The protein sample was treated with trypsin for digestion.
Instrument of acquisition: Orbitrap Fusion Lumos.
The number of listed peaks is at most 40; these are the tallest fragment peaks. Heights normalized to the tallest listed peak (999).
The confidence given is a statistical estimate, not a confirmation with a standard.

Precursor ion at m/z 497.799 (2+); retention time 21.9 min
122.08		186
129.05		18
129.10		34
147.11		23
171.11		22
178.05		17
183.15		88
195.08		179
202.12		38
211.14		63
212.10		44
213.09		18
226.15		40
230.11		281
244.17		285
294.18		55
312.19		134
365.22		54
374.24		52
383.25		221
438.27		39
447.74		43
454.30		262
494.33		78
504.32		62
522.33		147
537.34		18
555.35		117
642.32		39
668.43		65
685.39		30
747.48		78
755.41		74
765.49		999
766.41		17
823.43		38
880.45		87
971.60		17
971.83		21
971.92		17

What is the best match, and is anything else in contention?
  TQPLTPLPK (secure)

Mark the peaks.
y1-H2O at 129.10, y1 at 147.11, internal-PL-CO at 183.15, a2 at 202.12, internal-PL at 211.14, b2-H2O at 212.10, b2-NH3 at 213.09, y2-H2O at 226.15, b2 at 230.11, y2 at 244.17, internal-PLT-H2O at 294.18, internal-PLT at 312.19, y7-H2O(2+) at 374.24, y7(2+) at 383.25, y8-H2O(2+) at 438.27, y4 at 454.30, internal-PLTPL at 522.33, y5-H2O at 537.34, y5 at 555.35, y6 at 668.43, y7-H2O at 747.48, y7 at 765.49